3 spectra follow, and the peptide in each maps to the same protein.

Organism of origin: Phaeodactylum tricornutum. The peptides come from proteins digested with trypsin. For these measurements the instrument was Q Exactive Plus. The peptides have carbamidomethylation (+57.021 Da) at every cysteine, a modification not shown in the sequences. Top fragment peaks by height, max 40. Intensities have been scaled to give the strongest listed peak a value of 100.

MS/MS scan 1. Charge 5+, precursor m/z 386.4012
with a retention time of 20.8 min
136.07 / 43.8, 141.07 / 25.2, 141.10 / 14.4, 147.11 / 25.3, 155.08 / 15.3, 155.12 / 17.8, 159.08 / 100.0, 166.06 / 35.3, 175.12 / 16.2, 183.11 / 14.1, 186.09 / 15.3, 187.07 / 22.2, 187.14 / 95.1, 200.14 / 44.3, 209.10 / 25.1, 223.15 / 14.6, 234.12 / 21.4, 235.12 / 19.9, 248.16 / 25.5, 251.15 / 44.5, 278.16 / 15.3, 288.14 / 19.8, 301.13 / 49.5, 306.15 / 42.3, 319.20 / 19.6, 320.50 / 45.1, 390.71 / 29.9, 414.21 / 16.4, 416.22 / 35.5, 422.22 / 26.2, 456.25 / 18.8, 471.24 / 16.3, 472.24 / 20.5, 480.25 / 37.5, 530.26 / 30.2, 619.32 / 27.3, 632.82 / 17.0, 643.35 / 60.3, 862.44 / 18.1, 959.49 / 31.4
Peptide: DANILHPAHPGSVYHATK 99%
Fragment annotation: 147.11 is y1, 248.16 is y2, 319.20 is y3, 456.25 is y4, 619.32 is y5, 862.44 is y8, 959.49 is y9, 480.25 is y9(2+), 320.50 is y9(3+), 632.82 is y12(2+), 422.22 is y12(3+), 187.07 is b2, 471.24 is y9-18(2+), 159.08 is a2, 306.15 is int(HPA), 136.07 is Y immonium

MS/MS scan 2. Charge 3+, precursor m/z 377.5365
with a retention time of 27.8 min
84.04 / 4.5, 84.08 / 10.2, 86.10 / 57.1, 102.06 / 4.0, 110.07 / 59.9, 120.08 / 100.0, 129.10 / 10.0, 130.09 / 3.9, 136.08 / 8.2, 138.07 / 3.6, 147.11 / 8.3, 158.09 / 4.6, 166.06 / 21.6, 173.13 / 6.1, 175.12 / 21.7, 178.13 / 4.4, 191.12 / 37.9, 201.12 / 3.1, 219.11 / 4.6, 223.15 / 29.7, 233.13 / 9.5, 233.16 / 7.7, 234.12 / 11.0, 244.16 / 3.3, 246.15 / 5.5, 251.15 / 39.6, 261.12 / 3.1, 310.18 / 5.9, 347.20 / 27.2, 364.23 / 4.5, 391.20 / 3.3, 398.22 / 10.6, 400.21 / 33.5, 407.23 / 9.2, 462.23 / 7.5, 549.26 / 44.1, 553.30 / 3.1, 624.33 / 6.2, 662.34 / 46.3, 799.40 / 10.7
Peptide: AFIHISDTAR 99%
Fragment annotation: 175.12 is y1, 246.15 is y2, 347.20 is y3, 462.23 is y4, 549.26 is y5, 662.34 is y6, 799.40 is y7, 400.21 is y7(2+), 219.11 is b2, 158.09 is y1-17, 391.20 is y7-18(2+), 191.12 is a2, 173.13 is int(IS-28), 201.12 is int(IS), 223.15 is int(IH-28), 251.15 is int(IH), 364.23 is int(IHI), 398.22 is int(FIH), 86.10 is L/I immonium, 110.07 is H immonium, 120.08 is F immonium

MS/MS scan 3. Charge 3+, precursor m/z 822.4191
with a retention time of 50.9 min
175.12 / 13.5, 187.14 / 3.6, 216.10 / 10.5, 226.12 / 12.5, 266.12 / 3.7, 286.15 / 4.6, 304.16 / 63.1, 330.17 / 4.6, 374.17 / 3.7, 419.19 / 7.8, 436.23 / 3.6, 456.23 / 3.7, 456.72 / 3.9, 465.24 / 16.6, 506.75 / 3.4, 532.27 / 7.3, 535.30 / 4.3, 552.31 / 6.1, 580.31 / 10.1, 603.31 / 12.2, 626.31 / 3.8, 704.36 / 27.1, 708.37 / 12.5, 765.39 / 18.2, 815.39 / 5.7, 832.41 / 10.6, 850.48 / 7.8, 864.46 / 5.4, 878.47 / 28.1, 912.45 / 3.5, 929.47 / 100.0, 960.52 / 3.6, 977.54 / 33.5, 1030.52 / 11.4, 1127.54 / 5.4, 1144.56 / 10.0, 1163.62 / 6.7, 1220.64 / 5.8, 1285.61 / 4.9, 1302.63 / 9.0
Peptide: ITDLHQGIVWGTNTPQTALDER 99%
Fragment annotation: 175.12 is y1, 304.16 is y2, 419.19 is y3, 532.27 is y4, 603.31 is y5, 704.36 is y6, 832.41 is y7, 929.47 is y8, 465.24 is y8(2+), 1030.52 is y9, 1144.56 is y10, 1302.63 is y12, 330.17 is b3, 580.31 is b5, 708.37 is b6, 765.39 is b7, 878.47 is b8, 977.54 is b9, 1163.62 is b10, 1220.64 is b11, 286.15 is y2-18, 815.39 is y7-17, 456.23 is y8-18(2+), 456.72 is y8-17(2+), 506.75 is y9-18(2+), 1127.54 is y10-17, 1285.61 is y12-17, 187.14 is a2, 552.31 is a5, 850.48 is a8, 216.10 is int(TN), 226.12 is int(PQ), 266.12 is int(HQ), 374.17 is int(GTNT), 436.23 is int(LHQG), 626.31 is int(PQTALD)

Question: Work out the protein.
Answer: NAD-dependent epimerase/dehydratase domain-containing protein (PTTT1_LOCUS6303, A0A8J9S0J9).

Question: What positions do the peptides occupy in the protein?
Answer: DANILHPAHPGSVYHATK (118-135), ITDLHQGIVWGTNTPQTALDER (153-174), AFIHISDTAR (213-222).

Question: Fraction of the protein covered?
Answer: Residue count: 50 covered of 355 total (14%).